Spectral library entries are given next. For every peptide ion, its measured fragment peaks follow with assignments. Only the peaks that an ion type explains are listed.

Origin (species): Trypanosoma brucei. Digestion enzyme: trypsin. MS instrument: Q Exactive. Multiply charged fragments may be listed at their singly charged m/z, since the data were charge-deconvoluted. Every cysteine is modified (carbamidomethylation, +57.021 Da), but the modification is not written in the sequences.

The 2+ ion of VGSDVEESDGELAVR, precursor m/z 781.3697
1104.52, 1000 [y10]
975.47, 704 [y9]
359.15, 402 [b4]
846.43, 401 [y8]
175.12, 242 [y1]
644.37, 241 [y6]
759.39, 219 [y7]
129.10, 212 [a2]
331.16, 114 [a4]
458.31, 83 [y4]
157.10, 69 [b2]
260.09, 63 [int. GSD]
242.08, 61 [int. GSD-H2O]
341.15, 59 [b4-H2O]
Match probability: 0.99

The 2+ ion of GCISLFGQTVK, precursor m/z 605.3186
879.49, 1000 [y8]
218.06, 902 [b2]
120.08, 530 [F immonium]
679.38, 511 [y6]
532.31, 352 [y5]
992.58, 350 [y9]
792.46, 246 [y7]
129.10, 245 [y1-H2O]
147.11, 223 [y1]
190.06, 208 [a2]
101.07, 204 [Q immonium]
201.12, 181 [int. IS]
347.23, 139 [y3]
130.09, 119 [y1-NH3]
400.16, 113 [b4-H2O]
173.13, 74 [int. IS-CO]
418.17, 62 [b4]
246.18, 54 [y2]
133.04, 53 [C(cam) immonium]
Match probability: 0.99

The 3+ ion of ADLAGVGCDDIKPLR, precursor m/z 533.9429
1073.54, 1000 [y9]
1229.63, 511 [y11]
385.26, 381 [y3]
1300.67, 362 [y12]
129.10, 212 [int. GV-CO]
1016.52, 211 [y8]
856.49, 203 [y7]
300.16, 199 [b3]
513.35, 182 [y4]
626.43, 170 [y5]
1172.61, 155 [y10]
741.46, 128 [y6]
187.07, 117 [b2]
175.12, 114 [y1]
272.16, 78 [a3]
157.13, 59 [int. LA-CO]
157.10, 55 [int. GV]
201.12, 55 [int. DL-CO]
159.08, 54 [a2]
185.13, 52 [int. LA]
448.11, 48 [int. GCDD]
218.06, 41 [int. GC]
229.12, 40 [int. DL]
1282.65, 30 [y12-H2O]
242.15, 30 [int. LAG]
133.04, 26 [C(cam) immonium]
333.09, 25 [int. GCD]
288.20, 23 [y2]
228.13, 20 [int. AGV]
214.12, 20 [int. GVG]
1413.74, 20 [y13]
190.06, 19 [int. GC-CO]
282.15, 18 [b3-H2O]
391.09, 17 [int. CDD]
Match probability: 0.99

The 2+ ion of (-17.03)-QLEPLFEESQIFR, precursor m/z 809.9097
1055.52, 1000 [y8]
908.45, 710 [y7]
183.15, 533 [int. PL-CO]
779.40, 409 [y6]
451.22, 323 [b4]
227.10, 302 [int. EP]
120.08, 269 [F immonium]
650.36, 248 [y5]
211.14, 245 [int. PL]
175.12, 208 [y1]
1265.66, 205 [y10]
322.19, 146 [y2]
1168.60, 125 [y9]
197.13, 111 [a2]
564.30, 100 [b5]
487.26, 98 [int. EPLF]
358.21, 78 [int. PLF]
536.31, 77 [a5]
354.17, 75 [b3]
890.43, 68 [y7-H2O]
225.12, 65 [b2]
435.27, 64 [y3]
102.06, 57 [E immonium]
277.12, 49 [int. FE]
616.30, 37 [int. PLFEE]
563.33, 28 [y4]
1038.49, 21 [b9-H2O]
216.10, 20 [int. SQ]
101.07, 19 [Q immonium]
158.09, 18 [y1-NH3]
1037.51, 17 [y8-H2O]
Match probability: 0.99

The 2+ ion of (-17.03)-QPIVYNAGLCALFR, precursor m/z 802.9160
1021.53, 1000 [y9]
836.44, 632 [y7]
1184.59, 624 [y10]
393.25, 607 [a4]
421.25, 500 [b4]
907.48, 406 [y8]
294.18, 333 [a3]
185.16, 301 [int. IV-CO]
666.34, 217 [y5]
175.12, 204 [y1]
136.08, 179 [Y immonium]
120.08, 153 [F immonium]
769.38, 131 [b7]
584.31, 95 [b5]
779.42, 84 [y6]
209.09, 79 [b2]
506.31, 68 [y4]
435.27, 64 [y3]
213.16, 64 [int. IV]
181.10, 56 [a2]
1004.50, 37 [y9-NH3]
377.18, 27 [int. VYN]
211.14, 26 [int. PI]
171.11, 25 [int. GL]
101.07, 23 [Q immonium]
186.09, 22 [int. NA]
278.11, 18 [int. YN]
185.13, 16 [int. AL]
Match probability: 0.99

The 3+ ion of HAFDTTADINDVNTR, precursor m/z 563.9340
718.35, 1000 [y6]
859.36, 746 [b8]
489.28, 528 [y4]
604.31, 470 [y5]
655.28, 345 [b6-H2O]
209.10, 297 [b2]
201.12, 259 [int. DI-CO]
110.07, 239 [H immonium]
390.21, 208 [y3]
175.12, 204 [y1]
120.08, 203 [F immonium]
554.24, 195 [b5-H2O]
701.32, 191 [y6-NH3]
946.46, 190 [y8]
831.43, 162 [y7]
471.20, 154 [b4]
673.29, 146 [b6]
726.32, 143 [b7-H2O]
572.25, 116 [b5]
356.17, 105 [b3]
744.33, 101 [b7]
929.43, 87 [y8-NH3]
181.11, 73 [a2]
229.12, 72 [int. DI]
373.18, 72 [y3-NH3]
155.08, 71 [int. TA-H2O]
338.16, 71 [b3-H2O]
187.07, 69 [int. AD]
288.12, 67 [int. TAD]
276.17, 67 [y2]
173.09, 67 [int. TA]
416.22, 60 [y7++]
230.08, 58 [int. ND]
Match probability: 0.99